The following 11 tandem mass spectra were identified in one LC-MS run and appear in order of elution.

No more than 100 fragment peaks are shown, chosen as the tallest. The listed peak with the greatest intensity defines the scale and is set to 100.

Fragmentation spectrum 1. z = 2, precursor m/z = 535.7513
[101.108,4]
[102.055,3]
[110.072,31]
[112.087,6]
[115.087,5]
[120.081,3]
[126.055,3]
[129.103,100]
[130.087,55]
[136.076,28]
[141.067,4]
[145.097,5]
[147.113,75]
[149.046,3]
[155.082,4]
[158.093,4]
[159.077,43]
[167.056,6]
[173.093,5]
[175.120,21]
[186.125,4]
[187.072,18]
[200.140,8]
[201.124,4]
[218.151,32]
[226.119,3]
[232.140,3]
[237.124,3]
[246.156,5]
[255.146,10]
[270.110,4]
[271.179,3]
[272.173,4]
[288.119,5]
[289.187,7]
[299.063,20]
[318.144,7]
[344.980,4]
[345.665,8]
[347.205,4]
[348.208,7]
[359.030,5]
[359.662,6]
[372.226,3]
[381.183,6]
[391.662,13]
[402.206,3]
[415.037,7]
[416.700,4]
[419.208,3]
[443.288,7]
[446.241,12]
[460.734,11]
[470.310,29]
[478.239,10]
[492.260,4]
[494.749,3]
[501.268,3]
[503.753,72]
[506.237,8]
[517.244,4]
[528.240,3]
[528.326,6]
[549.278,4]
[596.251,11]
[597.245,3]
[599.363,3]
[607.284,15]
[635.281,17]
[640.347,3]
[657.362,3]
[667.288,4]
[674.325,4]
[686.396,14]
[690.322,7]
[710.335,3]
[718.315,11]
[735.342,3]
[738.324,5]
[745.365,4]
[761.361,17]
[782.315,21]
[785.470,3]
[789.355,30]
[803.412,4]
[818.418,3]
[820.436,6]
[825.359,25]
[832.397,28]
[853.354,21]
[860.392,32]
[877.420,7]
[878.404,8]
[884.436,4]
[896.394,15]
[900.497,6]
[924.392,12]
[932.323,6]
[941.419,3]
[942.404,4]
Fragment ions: {"147.11": "y1 +K", "218.15": "y2 +A", "289.19": "y3 +A", "884.44": "y7", "478.24": "y8^2+ +A", "187.07": "b2 +DA", "506.24": "b4 +YR", "635.28": "b5 +E", "318.14": "b5^2+", "782.32": "b6 +M[Oxidation]", "391.66": "b6^2+", "853.35": "b7 +A", "924.39": "b8 +A", "129.10": "y1-18", "130.09": "y1-17", "200.14": "y2-18", "201.12": "y2-17", "271.18": "y3-18", "372.23": "y4-64", "501.27": "y5-64", "820.44": "y7-64", "446.24": "y8-64^2+", "718.32": "b6-64", "789.36": "b7-64", "860.39": "b8-64", "159.08": "a2", "607.28": "a5", "825.36": "a7", "896.39": "a8", "503.75": "precursor-64^2+", "596.25": "YREM[Oxidation] internal", "101.11": "imm K", "102.06": "imm E", "112.09": "imm R-17", "136.08": "imm Y"}
Call: DAYREM[Oxidation]AAK
P(correct): 0.99

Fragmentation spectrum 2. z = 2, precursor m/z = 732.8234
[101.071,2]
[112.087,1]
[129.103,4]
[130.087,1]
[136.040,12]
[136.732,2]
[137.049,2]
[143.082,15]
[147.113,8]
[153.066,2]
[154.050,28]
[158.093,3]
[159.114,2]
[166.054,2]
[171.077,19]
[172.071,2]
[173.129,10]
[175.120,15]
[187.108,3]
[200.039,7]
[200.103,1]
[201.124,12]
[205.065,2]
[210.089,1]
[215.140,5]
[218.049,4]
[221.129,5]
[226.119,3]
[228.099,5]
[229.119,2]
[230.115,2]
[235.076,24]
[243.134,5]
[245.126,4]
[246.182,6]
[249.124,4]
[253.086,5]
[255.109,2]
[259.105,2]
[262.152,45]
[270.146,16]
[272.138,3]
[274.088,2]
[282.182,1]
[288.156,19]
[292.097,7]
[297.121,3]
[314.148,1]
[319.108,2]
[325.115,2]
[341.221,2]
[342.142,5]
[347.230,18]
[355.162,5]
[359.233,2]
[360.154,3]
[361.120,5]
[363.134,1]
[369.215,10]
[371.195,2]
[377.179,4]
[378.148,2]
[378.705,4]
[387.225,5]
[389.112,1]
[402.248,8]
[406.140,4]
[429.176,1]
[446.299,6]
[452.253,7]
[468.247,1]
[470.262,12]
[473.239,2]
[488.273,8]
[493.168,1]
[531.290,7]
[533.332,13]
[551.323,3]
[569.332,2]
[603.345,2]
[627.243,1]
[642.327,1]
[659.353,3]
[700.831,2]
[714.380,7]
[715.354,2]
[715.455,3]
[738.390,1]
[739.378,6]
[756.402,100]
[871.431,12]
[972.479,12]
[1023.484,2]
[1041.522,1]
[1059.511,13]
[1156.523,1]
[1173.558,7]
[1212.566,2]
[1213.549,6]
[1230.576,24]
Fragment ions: {"175.12": "y1 +R", "402.25": "y3 +IN", "531.29": "y4 +E", "659.35": "y5 +Q", "756.40": "y6 +P", "378.71": "y6^2+", "871.43": "y7 +D", "972.48": "y8 +T", "1059.51": "y9 +S", "1173.56": "y10 +N", "1230.58": "y11 +G", "235.08": "b2 +SM[Oxidation]", "292.10": "b3 +G", "406.14": "b4 +N", "493.17": "b5 +S", "158.09": "y1-17", "272.14": "y2-17", "642.33": "y5-17", "738.39": "y6-18", "739.38": "y6-17", "1156.52": "y10-17", "1212.57": "y11-18", "1213.55": "y11-17", "171.08": "b2-64", "228.10": "b3-64", "274.09": "b3-18", "342.14": "b4-64", "389.11": "b4-17", "429.18": "b5-64", "378.15": "a4", "700.83": "precursor-64^2+", "259.11": "GNS internal", "319.11": "M[Oxidation]GN internal", "355.16": "PQE internal", "360.15": "GNST internal", "371.20": "QEI internal", "468.25": "PQEI internal", "101.07": "imm Q", "112.09": "imm R-17"}
Call: SM[Oxidation]GNSTDPQEINR
P(correct): 0.99

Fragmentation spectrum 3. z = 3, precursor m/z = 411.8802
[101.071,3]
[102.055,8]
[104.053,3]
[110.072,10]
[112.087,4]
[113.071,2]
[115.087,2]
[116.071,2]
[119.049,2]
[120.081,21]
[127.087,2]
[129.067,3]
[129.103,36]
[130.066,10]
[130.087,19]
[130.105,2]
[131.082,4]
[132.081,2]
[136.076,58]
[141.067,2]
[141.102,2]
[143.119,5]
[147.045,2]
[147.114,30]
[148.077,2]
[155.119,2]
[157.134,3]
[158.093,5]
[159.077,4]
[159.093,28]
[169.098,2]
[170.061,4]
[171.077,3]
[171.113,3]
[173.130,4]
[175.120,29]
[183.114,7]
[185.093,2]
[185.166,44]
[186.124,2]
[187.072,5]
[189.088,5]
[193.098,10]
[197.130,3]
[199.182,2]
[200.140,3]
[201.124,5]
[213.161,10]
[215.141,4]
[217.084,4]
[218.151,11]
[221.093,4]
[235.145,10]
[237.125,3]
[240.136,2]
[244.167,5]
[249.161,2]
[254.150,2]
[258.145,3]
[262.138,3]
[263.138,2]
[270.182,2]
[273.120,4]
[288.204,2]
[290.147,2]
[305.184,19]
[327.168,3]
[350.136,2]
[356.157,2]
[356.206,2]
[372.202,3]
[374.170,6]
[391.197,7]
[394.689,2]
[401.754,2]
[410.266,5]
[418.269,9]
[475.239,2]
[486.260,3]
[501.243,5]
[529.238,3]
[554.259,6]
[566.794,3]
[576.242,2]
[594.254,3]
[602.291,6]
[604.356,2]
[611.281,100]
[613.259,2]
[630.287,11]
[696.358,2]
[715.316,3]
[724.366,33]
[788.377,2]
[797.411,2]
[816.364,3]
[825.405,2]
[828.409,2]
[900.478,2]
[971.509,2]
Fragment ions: {"147.11": "y1 +K", "218.15": "y2 +A", "305.18": "y3 +S", "418.27": "y4 +L", "566.79": "y9^2+", "372.20": "b3 +TNR", "501.24": "b4 +E", "630.29": "b5 +E", "816.36": "b6 +W", "129.10": "y1-18", "130.09": "y1-17", "200.14": "y2-18", "201.12": "y2-17", "613.26": "b5-17", "602.29": "a5", "788.38": "a6", "529.24": "NREE internal", "102.06": "imm E", "112.09": "imm R-17", "159.09": "imm W", "130.11": "y1-18 M+1"}
Call: TNREEWLSAK
P(correct): 0.99

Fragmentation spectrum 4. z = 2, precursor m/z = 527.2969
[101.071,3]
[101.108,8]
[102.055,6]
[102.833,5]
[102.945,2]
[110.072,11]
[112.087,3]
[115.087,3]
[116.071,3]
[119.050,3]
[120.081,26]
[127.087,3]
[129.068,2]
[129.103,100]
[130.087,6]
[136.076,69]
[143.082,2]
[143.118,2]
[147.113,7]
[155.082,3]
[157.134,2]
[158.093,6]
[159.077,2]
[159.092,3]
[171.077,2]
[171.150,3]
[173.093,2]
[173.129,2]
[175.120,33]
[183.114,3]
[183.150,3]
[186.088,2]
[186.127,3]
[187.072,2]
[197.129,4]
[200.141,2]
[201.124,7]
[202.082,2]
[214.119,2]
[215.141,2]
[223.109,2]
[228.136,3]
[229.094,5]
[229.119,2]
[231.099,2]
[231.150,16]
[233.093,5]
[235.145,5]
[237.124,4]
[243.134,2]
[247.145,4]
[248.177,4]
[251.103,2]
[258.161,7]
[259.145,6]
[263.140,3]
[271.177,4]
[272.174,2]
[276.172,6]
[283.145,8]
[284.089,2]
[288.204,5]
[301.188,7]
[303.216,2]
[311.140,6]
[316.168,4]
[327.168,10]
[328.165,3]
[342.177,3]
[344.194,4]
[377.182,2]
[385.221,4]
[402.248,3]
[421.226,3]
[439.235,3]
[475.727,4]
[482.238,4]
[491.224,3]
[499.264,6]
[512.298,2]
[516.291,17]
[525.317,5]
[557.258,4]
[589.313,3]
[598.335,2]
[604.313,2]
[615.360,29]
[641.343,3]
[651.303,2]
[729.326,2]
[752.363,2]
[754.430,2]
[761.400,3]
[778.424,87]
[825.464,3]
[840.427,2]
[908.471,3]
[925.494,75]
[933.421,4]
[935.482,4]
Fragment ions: {"175.12": "y1 +R", "288.20": "y2 +L", "402.25": "y3 +N", "516.29": "y4 +N", "615.36": "y5 +V", "778.42": "y6 +Y", "925.49": "y7 +F", "276.17": "b2 +KF", "439.24": "b3 +Y", "158.09": "y1-17", "271.18": "y2-17", "385.22": "y3-17", "499.26": "y4-17", "598.34": "y5-17", "761.40": "y6-17", "908.47": "y7-17", "258.16": "b2-18", "259.15": "b2-17", "421.23": "b3-18", "101.11": "a1", "248.18": "a2", "200.14": "NL-28 internal", "214.12": "VN internal", "228.14": "NL internal", "229.09": "NN internal", "235.15": "YV-28 internal", "263.14": "YV internal", "283.15": "FY-28 internal", "311.14": "FY internal", "328.17": "VNN internal", "342.18": "NNL internal", "377.18": "YVN internal", "491.22": "YVNN internal", "112.09": "imm R-17", "120.08": "imm F", "136.08": "imm Y"}
Call: KFYVNNLR
P(correct): 0.99

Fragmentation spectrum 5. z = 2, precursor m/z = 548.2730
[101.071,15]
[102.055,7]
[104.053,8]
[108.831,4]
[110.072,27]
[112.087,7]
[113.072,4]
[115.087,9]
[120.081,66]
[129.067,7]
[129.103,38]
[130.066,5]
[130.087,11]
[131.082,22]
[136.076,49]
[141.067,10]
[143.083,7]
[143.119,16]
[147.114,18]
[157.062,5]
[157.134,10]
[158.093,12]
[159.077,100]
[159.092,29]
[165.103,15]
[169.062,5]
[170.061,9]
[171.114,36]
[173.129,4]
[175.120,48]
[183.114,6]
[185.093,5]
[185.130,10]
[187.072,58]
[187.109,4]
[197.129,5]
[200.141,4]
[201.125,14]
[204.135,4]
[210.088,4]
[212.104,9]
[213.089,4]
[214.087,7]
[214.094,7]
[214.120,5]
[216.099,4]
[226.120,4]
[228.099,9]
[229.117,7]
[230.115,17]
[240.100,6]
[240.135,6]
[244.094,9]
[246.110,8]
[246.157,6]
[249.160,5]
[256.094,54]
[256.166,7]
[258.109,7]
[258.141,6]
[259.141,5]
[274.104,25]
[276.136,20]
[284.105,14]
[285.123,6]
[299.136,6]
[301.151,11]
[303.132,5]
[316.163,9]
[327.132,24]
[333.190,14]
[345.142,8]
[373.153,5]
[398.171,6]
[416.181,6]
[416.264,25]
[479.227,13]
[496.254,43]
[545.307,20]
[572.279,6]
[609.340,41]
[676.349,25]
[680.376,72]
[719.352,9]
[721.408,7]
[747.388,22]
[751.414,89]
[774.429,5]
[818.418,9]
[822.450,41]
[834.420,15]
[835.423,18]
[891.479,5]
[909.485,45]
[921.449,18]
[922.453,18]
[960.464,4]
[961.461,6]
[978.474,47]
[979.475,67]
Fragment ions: {"175.12": "y1 +R", "333.19": "y3 +GT", "496.25": "y4 +Y", "609.34": "y5 +I", "680.38": "y6 +A", "751.41": "y7 +A", "822.45": "y8 +A", "909.49": "y9 +S", "187.07": "b2 +DA", "274.10": "b3 +S", "345.14": "b4 +A", "416.18": "b5 +A", "158.09": "y1-17", "259.14": "y2-17", "316.16": "y3-17", "479.23": "y4-17", "891.48": "y9-18", "169.06": "b2-18", "256.09": "b3-18", "327.13": "b4-18", "398.17": "b5-18", "159.08": "a2", "246.11": "a3", "115.09": "AA-28 internal", "143.08": "AA internal", "157.13": "AI-28 internal", "185.13": "AI internal", "212.10": "ASA-18 internal", "214.12": "AAA internal", "230.12": "ASA internal", "256.17": "AAI internal", "301.15": "ASAA internal", "112.09": "imm R-17", "136.08": "imm Y"}
Call: DASAAAIYGTR
P(correct): 0.99

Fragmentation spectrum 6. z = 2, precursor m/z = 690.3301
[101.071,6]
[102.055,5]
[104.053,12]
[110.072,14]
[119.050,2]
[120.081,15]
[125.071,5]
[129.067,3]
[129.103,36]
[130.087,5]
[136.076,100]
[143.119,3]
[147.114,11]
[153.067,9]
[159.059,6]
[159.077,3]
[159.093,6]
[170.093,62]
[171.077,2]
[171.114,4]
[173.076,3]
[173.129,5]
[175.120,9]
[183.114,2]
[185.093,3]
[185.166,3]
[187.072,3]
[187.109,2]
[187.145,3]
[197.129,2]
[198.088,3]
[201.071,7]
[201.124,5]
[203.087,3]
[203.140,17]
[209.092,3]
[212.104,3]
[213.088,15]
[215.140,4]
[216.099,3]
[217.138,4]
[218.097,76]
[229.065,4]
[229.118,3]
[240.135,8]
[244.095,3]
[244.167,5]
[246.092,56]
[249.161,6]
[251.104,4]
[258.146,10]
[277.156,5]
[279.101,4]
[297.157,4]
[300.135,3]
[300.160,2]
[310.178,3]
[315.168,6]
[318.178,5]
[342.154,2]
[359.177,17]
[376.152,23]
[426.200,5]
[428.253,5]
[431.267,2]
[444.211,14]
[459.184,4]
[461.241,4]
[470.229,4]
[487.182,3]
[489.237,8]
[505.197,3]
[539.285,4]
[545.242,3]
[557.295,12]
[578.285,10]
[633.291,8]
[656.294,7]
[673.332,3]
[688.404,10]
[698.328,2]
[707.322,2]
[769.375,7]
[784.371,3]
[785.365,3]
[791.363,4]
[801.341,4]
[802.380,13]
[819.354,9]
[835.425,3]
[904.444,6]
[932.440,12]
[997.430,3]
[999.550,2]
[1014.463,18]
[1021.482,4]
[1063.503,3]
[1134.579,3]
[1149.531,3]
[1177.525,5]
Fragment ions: {"203.14": "y2 +LA", "578.29": "y5 +PDY", "707.32": "y6 +E", "835.43": "y7 +K", "1021.48": "y9 +GE", "1134.58": "y10 +I", "246.09": "b2 +NM", "359.18": "b3 +I", "545.24": "b5 +GE", "673.33": "b6 +K", "802.38": "b7 +E", "1014.46": "b9 +PD", "1177.53": "b10 +Y", "229.07": "b2-17", "342.15": "b3-17", "784.37": "b7-18", "997.43": "b9-17", "218.10": "a2", "1149.53": "a10", "143.12": "IG-28 internal", "159.08": "GE-28 internal", "171.11": "IG internal", "185.09": "PD-28 internal", "187.07": "GE internal", "213.09": "PD internal", "240.14": "EK-18 internal", "249.16": "YL-28 internal", "251.10": "DY-28 internal", "258.15": "EK internal", "277.16": "YL internal", "279.10": "DY internal", "297.16": "GEK-18 internal", "315.17": "GEK internal", "376.15": "PDY internal", "428.25": "IGEK internal", "444.21": "GEKE internal", "470.23": "KEPD internal", "489.24": "PDYL internal", "505.20": "EPDY internal", "102.06": "imm E", "104.05": "imm M", "136.08": "imm Y"}
Call: NMIGEKEPDYLA
P(correct): 0.99

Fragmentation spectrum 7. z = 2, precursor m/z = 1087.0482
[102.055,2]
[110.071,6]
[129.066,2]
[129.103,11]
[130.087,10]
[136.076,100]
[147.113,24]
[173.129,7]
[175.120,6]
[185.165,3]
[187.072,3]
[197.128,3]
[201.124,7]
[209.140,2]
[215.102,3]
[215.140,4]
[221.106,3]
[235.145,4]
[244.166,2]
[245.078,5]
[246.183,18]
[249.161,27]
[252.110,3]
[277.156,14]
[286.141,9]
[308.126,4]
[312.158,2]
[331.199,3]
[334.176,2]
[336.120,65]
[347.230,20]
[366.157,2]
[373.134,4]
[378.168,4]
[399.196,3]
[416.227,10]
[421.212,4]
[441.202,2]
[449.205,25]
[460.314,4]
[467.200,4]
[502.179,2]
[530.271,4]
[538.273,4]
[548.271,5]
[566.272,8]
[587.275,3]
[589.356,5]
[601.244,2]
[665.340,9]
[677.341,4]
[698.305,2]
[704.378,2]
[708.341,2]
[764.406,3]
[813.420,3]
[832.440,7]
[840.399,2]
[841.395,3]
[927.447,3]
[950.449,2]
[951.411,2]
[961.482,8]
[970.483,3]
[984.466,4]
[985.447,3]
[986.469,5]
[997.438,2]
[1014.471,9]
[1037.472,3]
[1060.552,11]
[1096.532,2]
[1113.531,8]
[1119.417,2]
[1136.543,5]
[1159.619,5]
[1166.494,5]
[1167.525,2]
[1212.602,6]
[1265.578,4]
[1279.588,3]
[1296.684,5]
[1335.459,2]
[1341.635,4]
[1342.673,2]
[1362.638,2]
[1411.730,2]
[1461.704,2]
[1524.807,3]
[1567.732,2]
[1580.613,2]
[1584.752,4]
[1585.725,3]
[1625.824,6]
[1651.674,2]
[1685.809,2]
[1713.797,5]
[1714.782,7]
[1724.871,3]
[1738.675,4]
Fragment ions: {"147.11": "y1 +K", "246.18": "y2 +V", "1060.55": "y10", "1159.62": "y11 +V", "1296.68": "y12 +H", "1625.82": "y15 +TNN", "813.42": "y15^2+", "1724.87": "y16 +V", "336.12": "b3 +DGY", "449.21": "b4 +I", "548.27": "b5 +V", "1014.47": "b9", "1113.53": "b10 +V", "129.10": "y1-18", "130.09": "y1-17", "530.27": "b5-18", "997.44": "b9-17", "308.13": "a3", "421.21": "a4", "986.47": "a9", "129.07": "GA internal", "173.13": "VT-28 internal", "187.07": "EG internal", "201.12": "VT internal", "245.08": "DE internal", "249.16": "YI-28 internal", "252.11": "NH internal", "277.16": "YI internal", "334.18": "GYI internal", "373.13": "EGAD internal", "467.20": "TNNH internal", "102.06": "imm E", "110.07": "imm H", "136.08": "imm Y"}
Call: DGYIVTNNHVIEGADEISVK
P(correct): 0.90

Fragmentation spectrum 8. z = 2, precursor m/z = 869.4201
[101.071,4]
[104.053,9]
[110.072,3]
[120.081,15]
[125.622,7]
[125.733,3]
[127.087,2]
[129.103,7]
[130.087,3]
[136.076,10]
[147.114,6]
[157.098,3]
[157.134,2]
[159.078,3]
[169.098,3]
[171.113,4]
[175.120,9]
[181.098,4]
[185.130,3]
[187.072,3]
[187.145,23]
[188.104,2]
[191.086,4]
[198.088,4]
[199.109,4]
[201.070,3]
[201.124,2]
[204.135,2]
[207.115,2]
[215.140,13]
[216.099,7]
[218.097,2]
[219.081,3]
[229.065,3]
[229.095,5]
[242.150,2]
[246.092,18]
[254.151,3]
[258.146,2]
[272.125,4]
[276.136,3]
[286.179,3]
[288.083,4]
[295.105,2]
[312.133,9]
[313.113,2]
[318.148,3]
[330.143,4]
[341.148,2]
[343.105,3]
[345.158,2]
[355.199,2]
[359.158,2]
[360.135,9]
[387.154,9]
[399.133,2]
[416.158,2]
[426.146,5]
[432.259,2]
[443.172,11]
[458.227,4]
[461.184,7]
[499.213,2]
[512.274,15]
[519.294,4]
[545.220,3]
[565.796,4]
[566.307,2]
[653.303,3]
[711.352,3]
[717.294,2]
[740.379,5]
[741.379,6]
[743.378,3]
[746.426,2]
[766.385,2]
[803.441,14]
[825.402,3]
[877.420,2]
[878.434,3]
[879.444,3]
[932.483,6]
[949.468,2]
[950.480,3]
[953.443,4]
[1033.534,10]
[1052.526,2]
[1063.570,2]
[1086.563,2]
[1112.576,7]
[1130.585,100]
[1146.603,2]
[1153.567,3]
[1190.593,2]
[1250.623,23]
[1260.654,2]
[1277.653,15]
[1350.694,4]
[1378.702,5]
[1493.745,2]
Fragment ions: {"175.12": "y1 +R", "432.26": "y4 +GLS", "519.29": "y5 +S", "746.43": "y7 +NL", "803.44": "y8 +G", "932.48": "y9 +E", "1033.53": "y10 +T", "1130.59": "y11 +P", "565.80": "y11^2+", "1277.65": "y12 +F", "1378.70": "y13 +T", "246.09": "b2 +MN", "360.14": "b3 +N", "461.18": "b4 +T", "1112.58": "y11-18", "229.07": "b2-17", "343.11": "b3-17", "443.17": "b4-18", "218.10": "a2", "159.08": "EG-28 internal", "171.11": "GL internal", "181.10": "PT-18 internal", "187.07": "EG internal", "188.10": "NT-28 internal", "198.09": "NT-18 internal", "199.11": "PT internal", "201.12": "LS internal", "216.10": "NT internal", "229.10": "NN internal", "258.15": "LSG internal", "312.13": "NNT-18 internal", "330.14": "NNT internal", "499.21": "PTEGN internal", "104.05": "imm M", "120.08": "imm F"}
Call: MNNTFPTEGNLSGLSR
P(correct): 0.99

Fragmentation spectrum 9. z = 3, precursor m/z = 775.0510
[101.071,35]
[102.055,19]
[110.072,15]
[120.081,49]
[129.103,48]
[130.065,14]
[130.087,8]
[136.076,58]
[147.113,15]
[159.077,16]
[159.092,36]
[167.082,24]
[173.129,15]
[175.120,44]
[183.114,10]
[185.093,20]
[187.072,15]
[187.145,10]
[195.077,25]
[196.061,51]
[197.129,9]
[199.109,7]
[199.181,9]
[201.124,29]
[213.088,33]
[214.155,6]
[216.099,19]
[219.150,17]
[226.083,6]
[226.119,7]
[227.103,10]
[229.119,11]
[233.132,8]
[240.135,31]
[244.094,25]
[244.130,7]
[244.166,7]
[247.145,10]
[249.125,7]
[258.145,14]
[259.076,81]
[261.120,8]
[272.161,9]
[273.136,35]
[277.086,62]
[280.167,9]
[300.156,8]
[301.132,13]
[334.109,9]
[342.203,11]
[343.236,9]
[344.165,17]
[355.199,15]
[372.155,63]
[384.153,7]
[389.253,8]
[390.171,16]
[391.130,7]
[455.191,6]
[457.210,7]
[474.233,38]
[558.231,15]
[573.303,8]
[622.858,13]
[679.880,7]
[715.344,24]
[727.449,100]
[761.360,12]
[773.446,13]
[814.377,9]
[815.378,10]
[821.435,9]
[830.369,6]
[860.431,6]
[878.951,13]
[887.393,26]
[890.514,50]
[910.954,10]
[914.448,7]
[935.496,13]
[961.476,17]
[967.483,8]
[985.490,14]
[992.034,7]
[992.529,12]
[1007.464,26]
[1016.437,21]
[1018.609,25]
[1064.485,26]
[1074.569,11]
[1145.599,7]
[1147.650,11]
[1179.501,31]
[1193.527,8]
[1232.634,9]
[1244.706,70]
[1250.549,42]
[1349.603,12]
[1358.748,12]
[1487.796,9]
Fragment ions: {"175.12": "y1 +R", "389.25": "y3 +TI", "727.45": "y6 +PQL", "890.51": "y7 +Y", "1018.61": "y8 +K", "1147.65": "y9 +E", "1244.71": "y10 +P", "622.86": "y10^2+", "1358.75": "y11 +N", "679.88": "y11^2+", "1487.80": "y12 +E", "910.95": "y15^2+ +DAM[Oxidation]", "277.09": "b2 +EM[Oxidation]", "390.17": "b3 +L", "878.95": "y15-64^2+", "213.09": "b2-64", "259.08": "b2-18", "102.06": "a1", "300.16": "LDA internal", "334.11": "DAM[Oxidation] internal", "342.20": "LLD internal", "355.20": "PEK internal", "391.13": "M[Oxidation]EN internal", "101.07": "imm Q", "136.08": "imm Y"}
Call: EM[Oxidation]LLDAM[Oxidation]ENPEKYPQLTIR
P(correct): 0.99

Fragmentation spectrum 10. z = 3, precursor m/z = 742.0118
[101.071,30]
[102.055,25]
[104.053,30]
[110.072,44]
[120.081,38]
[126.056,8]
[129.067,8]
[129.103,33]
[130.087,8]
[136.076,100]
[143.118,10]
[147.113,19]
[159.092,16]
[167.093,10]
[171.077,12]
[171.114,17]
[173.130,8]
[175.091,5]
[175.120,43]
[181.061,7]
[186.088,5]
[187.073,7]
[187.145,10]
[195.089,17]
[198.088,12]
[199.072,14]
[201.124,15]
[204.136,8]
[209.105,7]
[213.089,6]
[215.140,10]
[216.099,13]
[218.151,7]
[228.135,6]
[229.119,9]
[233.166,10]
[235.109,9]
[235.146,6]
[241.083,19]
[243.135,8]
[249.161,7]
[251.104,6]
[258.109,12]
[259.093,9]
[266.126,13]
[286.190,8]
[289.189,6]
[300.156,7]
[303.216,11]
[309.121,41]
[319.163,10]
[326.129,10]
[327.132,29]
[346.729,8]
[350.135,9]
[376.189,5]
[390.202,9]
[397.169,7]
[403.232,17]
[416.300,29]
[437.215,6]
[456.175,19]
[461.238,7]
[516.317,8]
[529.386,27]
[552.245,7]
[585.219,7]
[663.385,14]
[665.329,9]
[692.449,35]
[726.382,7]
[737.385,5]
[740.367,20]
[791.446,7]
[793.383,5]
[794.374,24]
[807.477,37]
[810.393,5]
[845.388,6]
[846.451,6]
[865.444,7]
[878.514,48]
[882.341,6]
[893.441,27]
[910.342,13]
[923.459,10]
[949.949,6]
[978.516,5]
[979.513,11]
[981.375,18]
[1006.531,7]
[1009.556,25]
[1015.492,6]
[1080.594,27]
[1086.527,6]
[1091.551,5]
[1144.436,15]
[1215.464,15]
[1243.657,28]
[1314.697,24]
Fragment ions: {"175.12": "y1 +R", "303.22": "y2 +K", "416.30": "y3 +I", "529.39": "y4 +I", "692.45": "y5 +Y", "346.73": "y5^2+", "807.48": "y6 +D", "878.51": "y7 +A", "1009.56": "y8 +M", "1080.59": "y9 +A", "1243.66": "y10 +Y", "1314.70": "y11 +A", "726.38": "y12^2+ +H", "199.07": "b2 +[Gln->pyro-Glu]-QS", "327.13": "b3 +Q", "456.18": "b4 +E", "585.22": "b5 +E", "910.34": "b8 +MGH", "981.38": "b9 +A", "1144.44": "b10 +Y", "286.19": "y2-17", "181.06": "b2-18", "309.12": "b3-18", "171.08": "a2", "882.34": "a8", "167.09": "GH-28 internal", "187.07": "AD internal", "195.09": "GH internal", "198.09": "SQ-18 internal", "209.11": "HA internal", "216.10": "SQ internal", "235.11": "AY internal", "241.08": "EE-18 internal", "258.11": "QE internal", "259.09": "EE internal", "266.13": "GHA internal", "326.13": "MGH internal", "350.14": "ADY internal", "397.17": "MGHA internal", "101.07": "imm Q", "102.06": "imm E", "104.05": "imm M", "110.07": "imm H", "136.08": "imm Y"}
Call: [Gln->pyro-Glu]-QSQEEMGHAYAMADYIIKR
P(correct): 0.99

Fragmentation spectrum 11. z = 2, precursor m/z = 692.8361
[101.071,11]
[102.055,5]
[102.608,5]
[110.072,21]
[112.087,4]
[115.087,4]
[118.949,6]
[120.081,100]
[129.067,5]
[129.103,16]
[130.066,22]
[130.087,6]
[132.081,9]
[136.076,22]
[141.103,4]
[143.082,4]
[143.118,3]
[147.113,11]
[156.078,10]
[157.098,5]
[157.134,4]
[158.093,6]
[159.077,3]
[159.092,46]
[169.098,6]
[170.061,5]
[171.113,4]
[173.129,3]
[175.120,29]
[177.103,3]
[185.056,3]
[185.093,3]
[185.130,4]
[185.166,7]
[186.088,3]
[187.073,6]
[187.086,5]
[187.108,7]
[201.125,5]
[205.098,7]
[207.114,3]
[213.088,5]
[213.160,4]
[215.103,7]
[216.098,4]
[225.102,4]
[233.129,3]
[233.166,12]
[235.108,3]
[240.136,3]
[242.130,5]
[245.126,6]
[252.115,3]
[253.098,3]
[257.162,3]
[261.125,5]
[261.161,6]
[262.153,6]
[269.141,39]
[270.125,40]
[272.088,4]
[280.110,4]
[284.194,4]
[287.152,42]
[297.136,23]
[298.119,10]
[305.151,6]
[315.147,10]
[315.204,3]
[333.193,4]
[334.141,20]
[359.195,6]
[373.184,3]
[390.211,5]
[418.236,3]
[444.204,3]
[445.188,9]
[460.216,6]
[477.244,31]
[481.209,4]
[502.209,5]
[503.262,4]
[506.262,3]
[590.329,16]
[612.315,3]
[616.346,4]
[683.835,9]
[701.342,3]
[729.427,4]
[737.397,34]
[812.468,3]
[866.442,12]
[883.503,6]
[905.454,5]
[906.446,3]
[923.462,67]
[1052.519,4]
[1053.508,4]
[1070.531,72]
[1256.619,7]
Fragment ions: {"175.12": "y1 +R", "262.15": "y2 +S", "390.21": "y3 +Q", "477.24": "y4 +S", "590.33": "y5 +I", "737.40": "y6 +F", "866.44": "y7 +E", "923.46": "y8 +G", "1070.53": "y9 +F", "1256.62": "y10 +W", "315.15": "b2 +QW", "158.09": "y1-17", "245.13": "y2-17", "373.18": "y3-17", "460.22": "y4-17", "905.45": "y8-18", "1052.52": "y9-18", "1053.51": "y9-17", "297.14": "b2-18", "298.12": "b2-17", "444.20": "b3-18", "445.19": "b3-17", "502.21": "b4-17", "101.07": "a1", "287.15": "a2", "683.84": "precursor-18^2+", "159.08": "GE-28 internal", "173.13": "IS-28 internal", "177.10": "FG-28 internal", "187.07": "GE internal", "201.13": "IS internal", "205.10": "FG internal", "216.10": "SQ internal", "233.17": "FI-28 internal", "261.16": "FI internal", "334.14": "FGE internal", "481.21": "FGEF internal", "102.06": "imm E", "112.09": "imm R-17", "120.08": "imm F", "159.09": "imm W"}
Call: QWFGEFISQSR
P(correct): 0.99

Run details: Sample conditions: organism: human gut metagenome; material: feces; clinical group: healthy. The digesting enzyme was trypsin. Instrument: orbitrap; fragmentation: HCD.